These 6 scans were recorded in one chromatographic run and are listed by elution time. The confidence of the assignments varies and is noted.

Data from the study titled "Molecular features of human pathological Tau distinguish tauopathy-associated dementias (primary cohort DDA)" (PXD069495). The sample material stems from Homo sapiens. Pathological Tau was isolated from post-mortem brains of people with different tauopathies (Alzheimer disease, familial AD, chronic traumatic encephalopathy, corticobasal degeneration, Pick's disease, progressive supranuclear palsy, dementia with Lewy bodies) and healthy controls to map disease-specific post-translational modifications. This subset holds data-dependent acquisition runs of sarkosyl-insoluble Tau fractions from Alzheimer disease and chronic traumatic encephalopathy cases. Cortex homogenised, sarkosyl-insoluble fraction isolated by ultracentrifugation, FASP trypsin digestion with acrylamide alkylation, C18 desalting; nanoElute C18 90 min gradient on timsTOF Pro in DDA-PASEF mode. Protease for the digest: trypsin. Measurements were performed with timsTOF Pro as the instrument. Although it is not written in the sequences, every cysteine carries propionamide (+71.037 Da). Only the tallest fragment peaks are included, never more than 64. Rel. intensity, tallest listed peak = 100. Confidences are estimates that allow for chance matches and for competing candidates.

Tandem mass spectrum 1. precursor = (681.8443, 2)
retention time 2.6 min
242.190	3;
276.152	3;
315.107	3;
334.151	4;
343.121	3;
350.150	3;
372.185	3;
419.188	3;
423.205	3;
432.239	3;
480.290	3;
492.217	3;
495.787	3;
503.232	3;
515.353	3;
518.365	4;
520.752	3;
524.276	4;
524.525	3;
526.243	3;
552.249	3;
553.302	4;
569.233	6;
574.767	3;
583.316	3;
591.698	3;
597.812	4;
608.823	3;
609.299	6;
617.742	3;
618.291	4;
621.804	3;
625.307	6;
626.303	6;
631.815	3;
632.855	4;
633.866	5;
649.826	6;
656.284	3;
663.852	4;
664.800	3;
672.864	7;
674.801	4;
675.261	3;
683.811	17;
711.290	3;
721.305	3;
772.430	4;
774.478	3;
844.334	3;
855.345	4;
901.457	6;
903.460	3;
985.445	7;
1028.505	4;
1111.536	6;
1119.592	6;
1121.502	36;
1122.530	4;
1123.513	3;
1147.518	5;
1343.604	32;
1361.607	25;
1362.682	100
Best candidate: LKHECGAAFTSK
How sure: 90%
Lower-ranked matches: none
PTMs: only the fixed ones | Bonds covered: 4 of 11 | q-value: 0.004 | Residues the ladder does not order: H3-A7, A8-F9, T10-K12
Fragment assignments:
* 242.19 = b2
* 552.25 = y10-H2O++
* 553.30 = y5
* 625.31 = y11++
* 1028.51 = b9
* 1111.54 = b10-H2O
* 1121.50 = y10

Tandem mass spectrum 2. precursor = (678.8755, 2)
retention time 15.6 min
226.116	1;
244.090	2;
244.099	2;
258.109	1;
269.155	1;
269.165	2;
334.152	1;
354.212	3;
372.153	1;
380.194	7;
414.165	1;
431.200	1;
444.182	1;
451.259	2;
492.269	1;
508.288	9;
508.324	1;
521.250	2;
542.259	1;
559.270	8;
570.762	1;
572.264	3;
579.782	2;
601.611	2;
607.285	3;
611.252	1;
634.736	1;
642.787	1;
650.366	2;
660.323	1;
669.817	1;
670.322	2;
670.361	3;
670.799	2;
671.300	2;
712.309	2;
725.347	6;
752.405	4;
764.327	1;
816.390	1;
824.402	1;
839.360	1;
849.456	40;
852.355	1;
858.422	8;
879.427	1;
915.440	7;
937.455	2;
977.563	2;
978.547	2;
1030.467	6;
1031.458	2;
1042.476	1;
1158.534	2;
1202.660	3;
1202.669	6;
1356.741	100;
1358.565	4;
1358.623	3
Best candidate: HIEKLFTANQR
How sure: 60%
Lower-ranked matches: none
Fragment assignments:
* 380.19 = b3
* 508.29 = b4
* 670.36 = prec-NH3++
* 849.46 = y7
* 977.56 = y8
* 1202.66 = y10-NH3
* 1356.74 = prec

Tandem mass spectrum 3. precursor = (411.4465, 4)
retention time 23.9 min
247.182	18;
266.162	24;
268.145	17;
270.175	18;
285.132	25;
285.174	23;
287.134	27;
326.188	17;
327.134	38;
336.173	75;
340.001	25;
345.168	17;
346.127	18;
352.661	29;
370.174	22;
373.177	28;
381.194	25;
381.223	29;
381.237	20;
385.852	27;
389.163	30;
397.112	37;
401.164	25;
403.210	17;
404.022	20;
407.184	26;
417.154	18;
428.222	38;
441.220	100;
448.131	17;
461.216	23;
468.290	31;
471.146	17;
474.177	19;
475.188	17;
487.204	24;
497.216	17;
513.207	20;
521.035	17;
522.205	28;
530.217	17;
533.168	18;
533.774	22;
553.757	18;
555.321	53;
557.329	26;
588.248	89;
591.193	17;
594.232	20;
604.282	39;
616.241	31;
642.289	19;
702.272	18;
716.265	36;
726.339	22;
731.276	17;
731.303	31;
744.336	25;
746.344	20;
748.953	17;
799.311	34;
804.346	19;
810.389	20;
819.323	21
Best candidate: AGEEHYNCISALHK
How sure: 60%
Lower-ranked matches: none
Fragment assignments:
* 266.16 = y2-H2O
* 401.16 = b7++
* 407.18 = prec-NH3++++
* 468.29 = y4
* 555.32 = y5
* 588.25 = b10++

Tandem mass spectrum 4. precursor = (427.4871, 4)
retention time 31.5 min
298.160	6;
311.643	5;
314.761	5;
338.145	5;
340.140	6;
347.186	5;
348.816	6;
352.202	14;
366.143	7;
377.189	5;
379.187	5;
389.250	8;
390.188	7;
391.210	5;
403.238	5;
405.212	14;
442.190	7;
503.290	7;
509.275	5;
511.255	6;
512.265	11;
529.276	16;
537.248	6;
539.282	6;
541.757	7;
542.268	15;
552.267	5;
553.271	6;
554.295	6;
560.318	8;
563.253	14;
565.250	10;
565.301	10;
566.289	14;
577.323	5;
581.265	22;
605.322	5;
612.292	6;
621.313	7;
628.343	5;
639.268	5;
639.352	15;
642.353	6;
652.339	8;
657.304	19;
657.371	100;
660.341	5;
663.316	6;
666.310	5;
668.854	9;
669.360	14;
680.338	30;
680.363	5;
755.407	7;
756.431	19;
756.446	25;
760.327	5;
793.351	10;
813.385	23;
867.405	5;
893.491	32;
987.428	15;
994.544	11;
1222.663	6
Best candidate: IGSLDNITHVPGGGNKK
How sure: 99%
Lower-ranked matches: none
PTMs: none | Bonds covered: 8 of 16 | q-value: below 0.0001 | Residues the ladder does not order: I1-L4, D5-I7, N15-K17
Fragment assignments:
* 389.25 = y3
* 391.21 = int(HVPG)
* 503.29 = y5
* 560.32 = y6
* 565.30 = b11-H2O++
* 657.37 = y7
* 660.34 = y13-NH3++
* 668.85 = y13++
* 669.36 = y13++ isotope
* 756.43 = y8
* 893.49 = y9
* 994.54 = y10

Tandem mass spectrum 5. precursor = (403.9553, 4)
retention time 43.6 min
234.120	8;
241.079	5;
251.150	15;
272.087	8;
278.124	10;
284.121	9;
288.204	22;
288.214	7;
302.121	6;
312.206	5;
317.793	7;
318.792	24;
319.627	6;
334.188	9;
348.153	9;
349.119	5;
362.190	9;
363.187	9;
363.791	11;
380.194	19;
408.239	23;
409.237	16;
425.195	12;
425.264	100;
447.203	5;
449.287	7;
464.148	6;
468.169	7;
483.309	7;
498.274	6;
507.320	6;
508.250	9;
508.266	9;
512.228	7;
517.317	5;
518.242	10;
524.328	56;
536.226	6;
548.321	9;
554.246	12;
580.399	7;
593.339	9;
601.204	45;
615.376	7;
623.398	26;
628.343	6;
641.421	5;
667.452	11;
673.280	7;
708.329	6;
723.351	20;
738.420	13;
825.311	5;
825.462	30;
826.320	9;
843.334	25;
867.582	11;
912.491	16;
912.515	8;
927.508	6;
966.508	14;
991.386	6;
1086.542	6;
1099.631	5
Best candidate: FELHCSSDVVHIR
How sure: 99%
Lower-ranked matches: none
PTMs: only the fixed ones | Bonds covered: 8 of 12 | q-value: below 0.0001 | Residues the ladder does not order: F1-H4, I12-R13
Fragment assignments:
* 288.20 = y2
* 312.21 = y5++
* 349.12 = int(CSS)
* 380.19 = int(ELH)
* 408.24 = y3-NH3
* 425.20 = int(LHC)
* 425.26 = y3
* 449.29 = int(VVHI)
* 464.15 = int(CSSD)
* 512.23 = int(LHCS)
* 524.33 = y4
* 536.23 = b9-H2O++
* 623.40 = y5
* 738.42 = y6
* 825.46 = y7
* 912.49 = y8
* 1086.54 = y9

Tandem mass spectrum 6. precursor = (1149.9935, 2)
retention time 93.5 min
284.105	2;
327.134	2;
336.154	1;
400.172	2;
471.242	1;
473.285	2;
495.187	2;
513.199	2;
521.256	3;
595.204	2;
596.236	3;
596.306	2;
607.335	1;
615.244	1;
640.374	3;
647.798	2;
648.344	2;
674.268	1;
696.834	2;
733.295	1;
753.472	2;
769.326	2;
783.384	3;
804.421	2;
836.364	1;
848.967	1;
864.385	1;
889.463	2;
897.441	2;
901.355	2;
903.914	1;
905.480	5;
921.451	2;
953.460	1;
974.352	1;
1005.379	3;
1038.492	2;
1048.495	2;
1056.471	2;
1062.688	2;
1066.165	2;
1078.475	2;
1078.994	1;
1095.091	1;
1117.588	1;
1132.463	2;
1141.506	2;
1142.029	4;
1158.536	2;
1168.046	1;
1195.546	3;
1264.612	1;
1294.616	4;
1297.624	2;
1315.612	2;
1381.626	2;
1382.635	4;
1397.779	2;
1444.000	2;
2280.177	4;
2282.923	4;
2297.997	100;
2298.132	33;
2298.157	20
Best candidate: EGYYEFESPFWDDISESAK
How sure: 90%
Lower-ranked matches: none
PTMs: none | Bonds covered: 5 of 18 | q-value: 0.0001 | Residues the ladder does not order: E1-Y4, E5-E7, P9-W11, D12-I14, S15-K19
Fragment assignments:
* 495.19 = b4-H2O
* 513.20 = b4
* 521.26 = y5
* 647.80 = y11++
* 864.39 = y8
* 1005.38 = b8
* 1381.63 = y12